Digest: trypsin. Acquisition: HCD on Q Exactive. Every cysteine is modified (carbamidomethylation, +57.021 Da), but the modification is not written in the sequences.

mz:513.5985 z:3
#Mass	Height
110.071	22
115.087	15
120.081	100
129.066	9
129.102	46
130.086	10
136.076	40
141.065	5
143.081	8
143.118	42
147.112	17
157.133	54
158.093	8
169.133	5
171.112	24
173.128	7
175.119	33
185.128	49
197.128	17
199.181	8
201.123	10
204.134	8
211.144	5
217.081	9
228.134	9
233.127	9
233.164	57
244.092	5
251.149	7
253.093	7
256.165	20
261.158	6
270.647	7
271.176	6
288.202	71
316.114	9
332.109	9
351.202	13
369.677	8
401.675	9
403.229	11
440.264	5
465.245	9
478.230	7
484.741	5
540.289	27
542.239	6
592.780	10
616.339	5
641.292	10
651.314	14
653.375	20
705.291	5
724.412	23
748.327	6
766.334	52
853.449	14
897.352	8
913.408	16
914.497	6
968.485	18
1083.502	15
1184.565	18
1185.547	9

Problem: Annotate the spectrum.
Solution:
110.071 → immonium H
157.133 → a2
158.093 → y1-NH3
175.119 → y1
185.128 → b2
256.165 → b3
270.647 → y4^2
271.176 → y2-NH3
288.202 → y2
316.114 → int DEA
332.109 → int TDD
403.229 → y3
484.741 → y8^2
540.289 → y4
592.780 → y10^2
653.375 → y5
724.412 → y6
853.449 → y7
968.485 → y8
1083.502 → y9
1184.565 → y10

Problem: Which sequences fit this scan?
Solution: LAAVTDDEALHDLR
Confidence: 99%

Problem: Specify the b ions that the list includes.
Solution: b2 and b3.

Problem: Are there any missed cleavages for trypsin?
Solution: No missed sites.